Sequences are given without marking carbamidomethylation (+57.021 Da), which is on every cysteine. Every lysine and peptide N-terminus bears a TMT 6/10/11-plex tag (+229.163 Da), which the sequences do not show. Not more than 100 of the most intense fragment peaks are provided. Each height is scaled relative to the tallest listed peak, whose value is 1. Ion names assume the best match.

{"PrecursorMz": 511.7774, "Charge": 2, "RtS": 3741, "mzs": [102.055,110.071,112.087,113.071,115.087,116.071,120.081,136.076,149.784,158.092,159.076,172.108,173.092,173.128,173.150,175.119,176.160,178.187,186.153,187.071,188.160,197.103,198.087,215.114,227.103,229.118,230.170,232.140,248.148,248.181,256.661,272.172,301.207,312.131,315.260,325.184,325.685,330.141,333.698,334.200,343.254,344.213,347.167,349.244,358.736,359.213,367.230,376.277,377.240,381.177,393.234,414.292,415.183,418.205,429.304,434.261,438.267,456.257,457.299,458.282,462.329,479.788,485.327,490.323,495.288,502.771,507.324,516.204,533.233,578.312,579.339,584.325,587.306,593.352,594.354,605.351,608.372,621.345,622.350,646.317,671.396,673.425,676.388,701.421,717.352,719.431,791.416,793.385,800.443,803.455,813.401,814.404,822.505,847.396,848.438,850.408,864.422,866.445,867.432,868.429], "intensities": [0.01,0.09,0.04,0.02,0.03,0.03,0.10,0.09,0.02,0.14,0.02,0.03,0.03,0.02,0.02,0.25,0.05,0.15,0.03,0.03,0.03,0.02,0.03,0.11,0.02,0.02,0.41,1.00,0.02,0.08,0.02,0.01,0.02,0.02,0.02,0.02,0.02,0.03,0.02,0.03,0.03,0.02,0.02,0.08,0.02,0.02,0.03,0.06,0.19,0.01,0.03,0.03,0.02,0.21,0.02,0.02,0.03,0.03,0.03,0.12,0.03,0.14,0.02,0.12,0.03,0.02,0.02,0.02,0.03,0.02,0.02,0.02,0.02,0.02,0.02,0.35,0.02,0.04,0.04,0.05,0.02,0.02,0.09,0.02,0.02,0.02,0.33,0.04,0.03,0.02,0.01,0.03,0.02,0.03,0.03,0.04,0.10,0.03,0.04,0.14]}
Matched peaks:
232.14 y2
230.17 intact tag
605.35 b3
791.42 b5
175.12 y1
418.21 y4
377.24 b1
158.09 y1-NH3
490.32 b2
215.11 y2-NH3
120.08 imm(F)
676.39 b4
349.24 a1
646.32 y6
112.09 imm(R-NH3)
330.14 y3-NH3
462.33 a2
848.44 b6
187.07 int DA
533.23 y5
502.77 precursor-H2O^2+
347.17 y3
516.20 y5-NH3
415.18 int LDAD
159.08 int DA-CO
229.12 int LD
Candidates, best first: {"FLDADGR": "almost certain, 99%"}
Modifications: only the fixed ones
Chemical formula: C42[13C]4H72N11[15N]O14
Monoisotopic mass: 1021.5395 Da
Precursor mass error: +0.7 ppm
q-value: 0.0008
Precursor neutral mass: 1021.540 Da
Residues the ladder does not order: none

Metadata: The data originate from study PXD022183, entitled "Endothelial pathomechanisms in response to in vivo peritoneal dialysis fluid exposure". Organism(s): Homo sapiens. The proteins underwent trypsin digestion. The instrument in this experiment was Q Exactive; ions were fragmented by HCD.